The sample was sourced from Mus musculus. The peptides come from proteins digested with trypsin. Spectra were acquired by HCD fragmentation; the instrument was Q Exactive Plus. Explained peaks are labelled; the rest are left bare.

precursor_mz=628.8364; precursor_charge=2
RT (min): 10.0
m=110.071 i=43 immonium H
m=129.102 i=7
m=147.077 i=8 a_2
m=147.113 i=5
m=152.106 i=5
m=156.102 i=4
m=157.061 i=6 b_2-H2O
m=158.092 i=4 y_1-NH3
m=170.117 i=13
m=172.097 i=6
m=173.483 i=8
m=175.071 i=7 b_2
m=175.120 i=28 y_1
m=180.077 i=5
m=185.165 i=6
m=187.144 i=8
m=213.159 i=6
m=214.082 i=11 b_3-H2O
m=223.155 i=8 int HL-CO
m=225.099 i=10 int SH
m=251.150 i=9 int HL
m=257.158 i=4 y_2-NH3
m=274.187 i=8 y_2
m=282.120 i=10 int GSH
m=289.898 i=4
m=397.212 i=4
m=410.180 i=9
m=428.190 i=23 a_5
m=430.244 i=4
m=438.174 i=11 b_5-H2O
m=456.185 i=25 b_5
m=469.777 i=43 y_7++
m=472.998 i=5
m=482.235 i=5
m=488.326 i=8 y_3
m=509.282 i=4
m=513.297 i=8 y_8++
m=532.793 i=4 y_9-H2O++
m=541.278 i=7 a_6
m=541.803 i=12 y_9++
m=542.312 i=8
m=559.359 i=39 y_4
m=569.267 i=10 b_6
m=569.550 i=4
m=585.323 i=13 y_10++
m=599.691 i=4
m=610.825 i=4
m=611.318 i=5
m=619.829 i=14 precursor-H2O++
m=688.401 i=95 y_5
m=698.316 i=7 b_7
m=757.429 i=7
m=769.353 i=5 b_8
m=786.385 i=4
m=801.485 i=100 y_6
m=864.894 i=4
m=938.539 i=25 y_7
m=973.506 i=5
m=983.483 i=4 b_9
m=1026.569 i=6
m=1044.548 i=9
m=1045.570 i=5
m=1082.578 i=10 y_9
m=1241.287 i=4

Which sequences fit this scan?
SSGSHLEAK[hydroxyisobutyryl]VR
Chance of being right: 90%
Not ruled out: n/a